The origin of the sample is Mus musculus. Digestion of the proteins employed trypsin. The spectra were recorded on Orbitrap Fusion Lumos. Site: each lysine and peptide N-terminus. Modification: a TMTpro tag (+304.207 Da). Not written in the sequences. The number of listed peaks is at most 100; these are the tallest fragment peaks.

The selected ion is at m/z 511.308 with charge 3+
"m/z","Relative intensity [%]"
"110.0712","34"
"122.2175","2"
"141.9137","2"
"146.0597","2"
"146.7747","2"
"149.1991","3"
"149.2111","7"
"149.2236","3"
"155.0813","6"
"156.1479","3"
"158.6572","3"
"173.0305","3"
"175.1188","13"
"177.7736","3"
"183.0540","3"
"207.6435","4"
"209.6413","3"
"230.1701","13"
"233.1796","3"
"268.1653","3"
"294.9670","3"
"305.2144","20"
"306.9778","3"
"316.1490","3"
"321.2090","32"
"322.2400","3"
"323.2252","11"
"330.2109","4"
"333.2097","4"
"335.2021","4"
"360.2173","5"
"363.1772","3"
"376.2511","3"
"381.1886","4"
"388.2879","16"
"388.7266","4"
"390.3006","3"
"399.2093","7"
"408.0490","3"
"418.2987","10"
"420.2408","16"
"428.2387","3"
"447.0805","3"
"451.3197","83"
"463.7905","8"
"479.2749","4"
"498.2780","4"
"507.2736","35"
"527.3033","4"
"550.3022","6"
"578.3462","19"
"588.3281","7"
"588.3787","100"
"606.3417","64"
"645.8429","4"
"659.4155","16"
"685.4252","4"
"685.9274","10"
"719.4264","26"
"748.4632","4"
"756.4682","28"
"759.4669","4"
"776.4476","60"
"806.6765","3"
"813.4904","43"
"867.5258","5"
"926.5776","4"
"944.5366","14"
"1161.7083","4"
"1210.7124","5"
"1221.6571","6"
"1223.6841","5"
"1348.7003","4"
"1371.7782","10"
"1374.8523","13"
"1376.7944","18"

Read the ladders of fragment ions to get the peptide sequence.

The precursor sits at m/z 511.308 with charge 3+, so the neutral mass is 1530.902 Da.

y ladder as read from the C-terminus, with water plus a proton (19.018) as the base:
y1 451.3197: +432.3019 = K(+304.21)
y2 588.3787: +137.0590 = H
y3 659.4155: +71.0368 = A
y4 756.4682: +97.0527 = P
y5 813.4904: +57.0222 = G
y6 926.5776: +113.0872 = L/I
Final y -> MH+: 605.33 = a mass that would fit D + W, after taking off the terminal +304.21

With a proton (1.007) as the starting point, the b ladder from the N-terminus reads:
b1 420.2408: +419.2335 = D with the terminal +304.21
b2 507.2736: +87.0328 = S
b3 606.3417: +99.0681 = V
b4 719.4264: +113.0847 = L/I
b5 776.4476: +57.0212 = G
b7 944.5366: +168.0890 = a mass that would fit A + P
Remainder from the last b ion to MH+ minus water: 569.36 = a mass that would fit H + K(+304.21)

Match: DSVLGPAHK, calculated mass 1530.902 Da. These steps cannot tell L from I.

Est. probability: 99%
Fragment ions:
451.32 → y1 +K
588.38 → y2 +H
659.42 → y3 +A
330.21 → y3++
756.47 → y4 +P
813.49 → y5 +G
926.58 → y6 +L
463.79 → y6++
420.24 → b1 +D
507.27 → b2 +S
606.34 → b3 +V
719.43 → b4 +L
776.45 → b5 +G
944.54 → b7 +PA
588.33 → b3-H2O
479.27 → a2
578.35 → a3
155.08 → internal GP
268.17 → internal LGP
363.18 → internal GPAH
110.07 → imm H
305.21 → tag ion